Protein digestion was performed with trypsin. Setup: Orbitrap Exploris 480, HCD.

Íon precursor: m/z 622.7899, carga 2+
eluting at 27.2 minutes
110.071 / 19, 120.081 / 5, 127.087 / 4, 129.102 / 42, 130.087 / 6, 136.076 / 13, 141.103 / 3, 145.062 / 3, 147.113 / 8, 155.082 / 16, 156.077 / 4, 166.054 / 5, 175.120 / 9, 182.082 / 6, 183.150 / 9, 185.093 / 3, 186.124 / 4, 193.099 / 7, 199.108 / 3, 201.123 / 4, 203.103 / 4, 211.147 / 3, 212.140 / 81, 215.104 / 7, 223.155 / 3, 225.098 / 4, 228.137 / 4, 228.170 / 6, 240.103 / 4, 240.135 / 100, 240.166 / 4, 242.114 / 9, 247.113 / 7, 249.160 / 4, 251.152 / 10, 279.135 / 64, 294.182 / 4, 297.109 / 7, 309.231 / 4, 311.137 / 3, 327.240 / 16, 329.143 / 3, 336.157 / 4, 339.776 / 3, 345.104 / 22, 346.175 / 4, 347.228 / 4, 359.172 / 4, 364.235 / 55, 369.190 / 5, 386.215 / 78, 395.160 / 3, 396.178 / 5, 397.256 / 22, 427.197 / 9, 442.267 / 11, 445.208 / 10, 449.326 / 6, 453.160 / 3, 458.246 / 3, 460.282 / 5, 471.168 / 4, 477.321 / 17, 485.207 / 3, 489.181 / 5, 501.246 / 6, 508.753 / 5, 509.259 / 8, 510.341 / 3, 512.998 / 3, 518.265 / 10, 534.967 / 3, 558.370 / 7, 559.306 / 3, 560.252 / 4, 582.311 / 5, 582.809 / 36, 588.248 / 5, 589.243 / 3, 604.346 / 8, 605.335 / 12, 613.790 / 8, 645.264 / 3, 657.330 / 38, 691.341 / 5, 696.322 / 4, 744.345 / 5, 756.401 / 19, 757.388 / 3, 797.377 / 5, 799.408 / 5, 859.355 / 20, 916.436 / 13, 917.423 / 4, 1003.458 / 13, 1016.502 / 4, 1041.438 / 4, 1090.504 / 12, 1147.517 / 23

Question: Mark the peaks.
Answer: 386.215 is y3, 657.330 is y6, 1147.517 is y11, 859.355 is b9, 756.401 is y7, 155.082 is b2, 916.436 is y8, 1003.458 is y9, 1090.504 is y10, 242.114 is b3, 175.120 is y1, 613.790 is precursor-H2O++, 501.246 is y4, 489.181 is b5, 588.248 is b6, 369.190 is y3-NH3, 744.345 is b8, 560.252 is a6, 471.168 is b5-H2O, 127.087 is a2, 645.264 is b7, 311.137 is b4-H2O, 329.143 is b4

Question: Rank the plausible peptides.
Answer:
1) PGSSC[Carbamidomethyl]VGVDPNR (prob. 0.99)